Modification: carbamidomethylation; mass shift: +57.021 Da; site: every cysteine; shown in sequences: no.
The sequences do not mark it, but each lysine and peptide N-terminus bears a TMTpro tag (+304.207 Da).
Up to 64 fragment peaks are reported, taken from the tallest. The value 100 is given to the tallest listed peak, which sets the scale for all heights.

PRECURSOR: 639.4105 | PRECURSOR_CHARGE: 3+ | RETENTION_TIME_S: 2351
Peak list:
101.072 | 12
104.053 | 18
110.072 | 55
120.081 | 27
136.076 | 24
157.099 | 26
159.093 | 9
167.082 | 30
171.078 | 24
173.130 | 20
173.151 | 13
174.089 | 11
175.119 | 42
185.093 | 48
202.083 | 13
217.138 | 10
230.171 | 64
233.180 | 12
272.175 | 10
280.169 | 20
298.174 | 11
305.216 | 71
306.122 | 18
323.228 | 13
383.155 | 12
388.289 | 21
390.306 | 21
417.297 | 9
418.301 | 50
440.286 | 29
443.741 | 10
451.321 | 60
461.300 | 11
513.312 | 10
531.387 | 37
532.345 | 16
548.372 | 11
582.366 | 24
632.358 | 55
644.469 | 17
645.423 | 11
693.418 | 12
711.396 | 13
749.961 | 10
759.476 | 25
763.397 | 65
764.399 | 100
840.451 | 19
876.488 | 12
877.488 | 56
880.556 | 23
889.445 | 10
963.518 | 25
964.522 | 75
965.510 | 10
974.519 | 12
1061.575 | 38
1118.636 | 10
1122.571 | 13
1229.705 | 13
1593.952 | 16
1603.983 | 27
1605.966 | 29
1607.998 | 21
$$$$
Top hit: LILKEEMK (0.99)
Mods: only the fixed ones
Explained intensity: 22%
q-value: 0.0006
Ions assigned:
104.053,M immonium
305.216,whole tag
390.306,a1
418.301,b1
451.321,y1
531.387,b2
582.366,y2
644.469,b3
693.418,y6++
711.396,y3
749.961,y7++
840.451,y4

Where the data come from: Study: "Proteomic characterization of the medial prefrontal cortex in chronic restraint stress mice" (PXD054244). Species sampled: Mus musculus. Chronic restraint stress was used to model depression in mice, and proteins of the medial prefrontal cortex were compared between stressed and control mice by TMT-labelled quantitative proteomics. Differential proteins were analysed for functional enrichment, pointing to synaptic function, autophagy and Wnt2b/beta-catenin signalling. Sample conditions: material: medial prefrontal cortex. Proteolysis: trypsin. Source instrument: Orbitrap Fusion Lumos.